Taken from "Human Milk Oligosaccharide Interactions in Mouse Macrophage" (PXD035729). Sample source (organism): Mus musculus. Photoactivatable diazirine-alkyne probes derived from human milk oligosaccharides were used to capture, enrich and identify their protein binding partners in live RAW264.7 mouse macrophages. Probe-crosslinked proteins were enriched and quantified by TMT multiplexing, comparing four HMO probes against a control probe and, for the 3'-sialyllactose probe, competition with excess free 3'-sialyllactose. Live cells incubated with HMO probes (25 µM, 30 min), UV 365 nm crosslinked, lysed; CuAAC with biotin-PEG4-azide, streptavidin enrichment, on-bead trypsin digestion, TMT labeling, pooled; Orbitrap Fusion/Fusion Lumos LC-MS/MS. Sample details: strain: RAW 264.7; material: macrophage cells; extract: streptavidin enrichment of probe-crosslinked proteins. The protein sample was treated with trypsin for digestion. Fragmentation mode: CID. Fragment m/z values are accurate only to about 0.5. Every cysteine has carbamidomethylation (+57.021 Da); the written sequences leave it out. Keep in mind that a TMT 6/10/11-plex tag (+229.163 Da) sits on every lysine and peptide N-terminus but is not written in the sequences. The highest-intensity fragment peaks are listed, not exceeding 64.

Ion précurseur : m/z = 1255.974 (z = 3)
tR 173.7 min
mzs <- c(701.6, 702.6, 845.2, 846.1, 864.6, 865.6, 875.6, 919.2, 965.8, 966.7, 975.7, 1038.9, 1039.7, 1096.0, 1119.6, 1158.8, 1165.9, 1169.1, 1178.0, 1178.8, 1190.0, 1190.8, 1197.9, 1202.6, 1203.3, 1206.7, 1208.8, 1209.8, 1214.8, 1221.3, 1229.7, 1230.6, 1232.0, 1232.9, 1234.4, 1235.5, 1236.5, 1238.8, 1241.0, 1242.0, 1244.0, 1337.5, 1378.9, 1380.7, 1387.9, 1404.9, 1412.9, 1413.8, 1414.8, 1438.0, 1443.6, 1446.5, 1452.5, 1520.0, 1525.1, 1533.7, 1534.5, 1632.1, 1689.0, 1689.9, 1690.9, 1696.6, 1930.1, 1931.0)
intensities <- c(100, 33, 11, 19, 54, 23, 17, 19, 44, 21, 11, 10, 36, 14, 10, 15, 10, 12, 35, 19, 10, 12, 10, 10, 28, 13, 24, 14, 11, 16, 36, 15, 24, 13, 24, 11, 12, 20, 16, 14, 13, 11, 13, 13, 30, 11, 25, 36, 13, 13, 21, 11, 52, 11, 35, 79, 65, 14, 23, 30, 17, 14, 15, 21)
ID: AFAGDIAN(deam)QLATDAVQIFGGYGFNTEYPVEK
Probability correct: 40%
Other possibilities: AFAGDIANQ(deam)LATDAVQIFGGYGFNTEYPVEK, 20%; AFAGDIANQLATDAVQ(deam)IFGGYGFNTEYPVEK, 15%
Assigned peaks, assuming the first:
y4	701.6
y4 isotope	702.6
b15²⁺	845.2
y5	864.6
y5 isotope	865.6
b7	875.6
y14²⁺	919.2
b17²⁺	965.8
y15²⁺ or y6-H2O	975.7
y16²⁺	1039.7
b21²⁺	1178.0
y8-H2O	1190.8
y8	1208.8
y8 isotope	1209.8
b10-NH3	1214.8
y10	1412.9
y24²⁺	1446.5
b27²⁺	1533.7
b15	1689.0
y13	1689.9
y13 isotope	1690.9
b17	1930.1
b17 isotope	1931.0